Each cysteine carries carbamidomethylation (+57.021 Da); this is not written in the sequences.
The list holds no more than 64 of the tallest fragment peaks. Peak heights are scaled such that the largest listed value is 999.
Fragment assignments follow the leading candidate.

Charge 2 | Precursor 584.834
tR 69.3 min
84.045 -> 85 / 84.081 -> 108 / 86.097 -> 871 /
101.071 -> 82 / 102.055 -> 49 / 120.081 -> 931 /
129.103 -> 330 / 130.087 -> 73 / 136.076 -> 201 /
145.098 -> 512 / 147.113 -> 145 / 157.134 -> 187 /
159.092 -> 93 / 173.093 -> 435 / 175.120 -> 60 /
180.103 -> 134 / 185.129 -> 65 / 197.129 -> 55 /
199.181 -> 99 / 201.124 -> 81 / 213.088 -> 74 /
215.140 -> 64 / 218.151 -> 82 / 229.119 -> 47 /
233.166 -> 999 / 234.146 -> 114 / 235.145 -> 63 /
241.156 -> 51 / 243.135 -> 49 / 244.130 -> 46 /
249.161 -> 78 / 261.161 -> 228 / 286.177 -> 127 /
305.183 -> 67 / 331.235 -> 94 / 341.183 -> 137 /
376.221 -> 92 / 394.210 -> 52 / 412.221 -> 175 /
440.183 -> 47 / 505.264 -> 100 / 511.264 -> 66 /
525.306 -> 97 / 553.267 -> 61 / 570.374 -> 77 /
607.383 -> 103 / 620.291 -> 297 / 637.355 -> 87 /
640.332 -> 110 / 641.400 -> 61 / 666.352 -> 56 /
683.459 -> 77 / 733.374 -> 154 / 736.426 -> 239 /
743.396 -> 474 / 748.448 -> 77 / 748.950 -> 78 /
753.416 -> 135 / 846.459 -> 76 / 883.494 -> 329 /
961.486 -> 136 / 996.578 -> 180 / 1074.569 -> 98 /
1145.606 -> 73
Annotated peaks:
147.11 y1
218.15 y2
331.24 y3
607.38 y5
736.43 y6
883.49 y7
996.58 y8
173.09 b2
286.18 b3
129.10 y1-H2O
130.09 y1-NH3
201.12 y2-NH3
525.31 y9-H2O^2+
145.10 a2
157.13 int(AL-CO)
185.13 int(AL)
233.17 int(LF-CO)
261.16 int(LF)
440.18 int(FEY)
553.27 int(LFEY)
84.05 immonium E-H2O
84.08 immonium K-NH3
86.10 immonium L/I
102.06 immonium E
120.08 immonium F
136.08 immonium Y
Candidates:
1) TALFEYLIAK - confident
Molecular formula: C57H89N11O15; Calculated monoisotopic mass: 1167.6540 Da; Cleavages seen: 7 of 9; Precursor neutral mass: 1167.653 Da; Order not shown by the fragments: T1-A2, Y6-L7

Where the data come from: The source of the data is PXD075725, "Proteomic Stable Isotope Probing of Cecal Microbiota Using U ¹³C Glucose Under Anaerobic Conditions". Cleavage enzyme: trypsin. How were the spectra acquired? On Orbitrap Fusion Lumos, using HCD.